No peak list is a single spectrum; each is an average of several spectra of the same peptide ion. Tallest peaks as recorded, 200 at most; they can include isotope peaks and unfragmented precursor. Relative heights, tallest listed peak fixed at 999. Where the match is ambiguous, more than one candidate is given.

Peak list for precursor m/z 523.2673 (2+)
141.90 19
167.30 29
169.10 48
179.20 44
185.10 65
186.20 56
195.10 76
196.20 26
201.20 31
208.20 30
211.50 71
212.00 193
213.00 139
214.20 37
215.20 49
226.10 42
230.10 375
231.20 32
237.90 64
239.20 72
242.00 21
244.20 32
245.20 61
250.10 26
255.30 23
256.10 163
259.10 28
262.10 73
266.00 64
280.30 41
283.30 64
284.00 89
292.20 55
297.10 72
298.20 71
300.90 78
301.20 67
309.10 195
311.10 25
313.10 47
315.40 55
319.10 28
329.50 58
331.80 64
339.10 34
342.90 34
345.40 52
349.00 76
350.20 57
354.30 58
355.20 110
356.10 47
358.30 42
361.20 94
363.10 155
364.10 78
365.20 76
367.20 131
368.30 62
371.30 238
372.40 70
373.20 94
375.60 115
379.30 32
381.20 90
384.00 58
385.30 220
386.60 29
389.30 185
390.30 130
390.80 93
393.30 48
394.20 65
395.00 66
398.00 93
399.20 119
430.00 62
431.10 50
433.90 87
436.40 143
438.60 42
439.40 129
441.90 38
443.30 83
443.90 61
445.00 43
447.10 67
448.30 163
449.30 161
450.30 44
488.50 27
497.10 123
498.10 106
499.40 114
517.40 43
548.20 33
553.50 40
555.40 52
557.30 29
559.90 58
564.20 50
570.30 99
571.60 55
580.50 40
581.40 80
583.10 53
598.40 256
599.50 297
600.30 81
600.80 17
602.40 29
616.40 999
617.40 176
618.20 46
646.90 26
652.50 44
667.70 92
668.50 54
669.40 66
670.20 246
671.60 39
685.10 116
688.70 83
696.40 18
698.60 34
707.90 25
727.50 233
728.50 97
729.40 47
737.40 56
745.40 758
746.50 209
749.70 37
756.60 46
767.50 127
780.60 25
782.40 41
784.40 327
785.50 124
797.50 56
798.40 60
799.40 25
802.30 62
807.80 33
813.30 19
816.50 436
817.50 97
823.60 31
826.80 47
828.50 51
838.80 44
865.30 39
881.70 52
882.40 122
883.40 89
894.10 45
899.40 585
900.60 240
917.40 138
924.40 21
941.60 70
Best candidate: DNAEVRVDK (0.99)
Modified residues: none
Calculated mass: 1044.5200 Da
Intensity explained: 36%
Backbone bonds with an ion: 7 of 8
Identified fragments: [(212.00, "b2-H2O"), (230.10, "b2"), (262.10, "y2"), (284.00, "b3-NH3"), (301.20, "b3"), (361.20, "y3"), (373.20, "y6++"), (517.40, "y4"), (598.40, "y5-H2O"), (616.40, "y5"), (617.40, "y5 13C"), (745.40, "y6"), (746.50, "y6 13C"), (784.40, "b7"), (785.50, "b7 13C"), (816.50, "y7"), (817.50, "y7 13C"), (882.40, "b8-NH3"), (883.40, "b8-NH3 13C"), (899.40, "b8"), (900.60, "b8 13C")]

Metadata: Species sampled: Schizosaccharomyces pombe. Peptide fragmentation: CID. Fragment masses are of low resolution, good to about 0.5 m/z.